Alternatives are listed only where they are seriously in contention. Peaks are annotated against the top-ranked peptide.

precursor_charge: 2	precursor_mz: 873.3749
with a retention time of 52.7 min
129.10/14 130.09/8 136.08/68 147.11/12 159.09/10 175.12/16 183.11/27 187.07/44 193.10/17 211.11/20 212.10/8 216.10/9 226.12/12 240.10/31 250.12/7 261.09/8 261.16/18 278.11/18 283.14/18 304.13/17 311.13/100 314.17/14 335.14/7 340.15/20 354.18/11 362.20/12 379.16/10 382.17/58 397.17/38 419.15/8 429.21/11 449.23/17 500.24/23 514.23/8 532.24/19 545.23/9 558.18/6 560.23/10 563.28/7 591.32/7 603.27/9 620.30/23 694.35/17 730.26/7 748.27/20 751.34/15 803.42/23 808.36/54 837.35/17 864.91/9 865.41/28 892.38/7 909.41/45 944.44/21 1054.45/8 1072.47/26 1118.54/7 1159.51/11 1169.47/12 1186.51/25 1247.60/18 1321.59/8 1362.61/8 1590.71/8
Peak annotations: y1-H2O = 129.10; y1-NH3 = 130.09; Y immonium = 136.08; y1 = 147.11; a2 = 183.11; internal-EG = 187.07; b2-H2O = 193.10; b2 = 211.11; internal-TN = 216.10; internal-YN-CO = 250.12; y2 = 261.16; internal-YN = 278.11; internal-GYN = 335.14; b3 = 340.15; y3 = 362.20; b4-H2O = 379.16; b4 = 397.17; y4 = 449.23; a5 = 532.24; b5 = 560.23; y5 = 563.28; y6-NH3 = 603.27; y6 = 620.30; y7 = 751.34; y8 = 808.36; b7 = 837.35; y9-NH3 = 892.38; y9 = 909.41; y10-H2O = 1054.45; y10 = 1072.47; y11 = 1186.51
Putative IDs:
- (-17.03)-QVEGYNYTGMGNSTNK (99%)
Molecular formula: C73H108N20O28S
Mass error: -0.6 ppm
Matched intensity: 52%
Cleavages seen: 14 of 15
Observed mass: 1744.735 Da

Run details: Species: Homo sapiens. The sample: clinical group: histologically normal; time: adult; material: B cells; extract: basic reversed-phase peptide fractionation; method: basic reversed-phase fractionation, LTQ Orbitrap Elite; fraction: 02. The method of fragmentation was HCD.